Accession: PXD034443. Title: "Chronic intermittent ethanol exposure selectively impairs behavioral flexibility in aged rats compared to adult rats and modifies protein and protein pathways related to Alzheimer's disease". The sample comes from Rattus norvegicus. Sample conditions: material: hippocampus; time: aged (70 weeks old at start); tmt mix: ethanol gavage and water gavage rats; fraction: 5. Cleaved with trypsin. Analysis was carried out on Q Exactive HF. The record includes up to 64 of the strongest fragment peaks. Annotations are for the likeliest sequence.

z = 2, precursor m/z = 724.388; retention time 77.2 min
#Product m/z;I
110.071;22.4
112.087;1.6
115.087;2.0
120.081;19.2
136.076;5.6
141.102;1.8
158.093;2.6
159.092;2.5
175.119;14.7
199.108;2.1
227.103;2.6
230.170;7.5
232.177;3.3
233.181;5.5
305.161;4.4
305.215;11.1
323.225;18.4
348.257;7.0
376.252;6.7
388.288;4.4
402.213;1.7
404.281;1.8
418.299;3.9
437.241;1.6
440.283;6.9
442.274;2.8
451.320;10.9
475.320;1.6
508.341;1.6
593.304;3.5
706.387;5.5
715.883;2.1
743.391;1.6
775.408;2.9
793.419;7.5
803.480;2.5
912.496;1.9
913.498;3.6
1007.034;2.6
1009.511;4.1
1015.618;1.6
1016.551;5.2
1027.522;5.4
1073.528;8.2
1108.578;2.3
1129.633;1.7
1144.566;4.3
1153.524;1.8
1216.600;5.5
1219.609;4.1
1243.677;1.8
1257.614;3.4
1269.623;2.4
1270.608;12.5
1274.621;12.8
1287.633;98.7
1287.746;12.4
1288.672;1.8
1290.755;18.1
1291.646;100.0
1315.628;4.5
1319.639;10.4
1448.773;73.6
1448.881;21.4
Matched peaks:
175.119 → y1+ +R
912.496 → y8+
376.252 → b1+ +[TMTpro]-A
593.304 → b3+ +C[Carbamidomethyl]G
706.387 → b4+ +L
793.419 → b5+ +S
1027.522 → b7+ +FS
158.093 → y1-NH3+
305.161 → y2-NH3+
775.408 → b5-H2O+
1009.511 → b7-H2O+
1108.578 → b8-H2O+
348.257 → a1+
715.883 → p-NH3++
112.087 → Imm-R-NH3
120.081 → Imm-F
305.215 → tag ion
Proposed sequence: [TMTpro]-AC[Carbamidomethyl]GLSFSVFR (prob. 90%)
Modifications: a TMTpro tag on the N-terminus and carbamidomethylation on C2 | Formula: C59[13C]7H103N15[15N]2O17S | Explained intensity: 16% | Backbone bonds with an ion: 7 of 9 | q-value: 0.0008 | Organism: Rattus norvegicus | Order not shown by the fragments: F6-S7, V8-F9